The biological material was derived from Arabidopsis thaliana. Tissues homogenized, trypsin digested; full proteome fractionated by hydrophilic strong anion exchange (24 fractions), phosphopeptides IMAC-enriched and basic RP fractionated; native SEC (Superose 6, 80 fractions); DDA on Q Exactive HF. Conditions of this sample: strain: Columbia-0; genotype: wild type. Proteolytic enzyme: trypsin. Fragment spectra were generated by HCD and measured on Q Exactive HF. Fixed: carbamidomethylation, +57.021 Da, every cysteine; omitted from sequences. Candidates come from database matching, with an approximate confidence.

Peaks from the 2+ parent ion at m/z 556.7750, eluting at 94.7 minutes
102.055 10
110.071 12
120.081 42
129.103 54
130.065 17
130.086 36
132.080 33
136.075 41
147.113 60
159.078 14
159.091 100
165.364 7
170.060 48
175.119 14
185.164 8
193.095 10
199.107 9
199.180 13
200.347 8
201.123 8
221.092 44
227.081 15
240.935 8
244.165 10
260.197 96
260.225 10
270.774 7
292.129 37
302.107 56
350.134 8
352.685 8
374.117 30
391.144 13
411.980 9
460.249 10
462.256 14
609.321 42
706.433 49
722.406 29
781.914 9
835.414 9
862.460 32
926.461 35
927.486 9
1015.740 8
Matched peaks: {"y1": 147.11, "y2": 260.20, "y4": 462.26, "y5": 609.32, "y6": 722.41, "y8": 926.46, "b3": 391.14, "y1-H2O": 129.10, "y1-NH3": 130.09, "y8-CH4SO": 862.46, "internal-FSD": 350.13, "immonium F": 120.08, "immonium W": 159.09}
Leading candidate: WGM[Oxidation]IFSDIK
Chance of being right: 99%
Elemental formula: C52H77N11O14S
Calculated mass: 1111.5372 Da
Precursor neutral mass: 1111.535 Da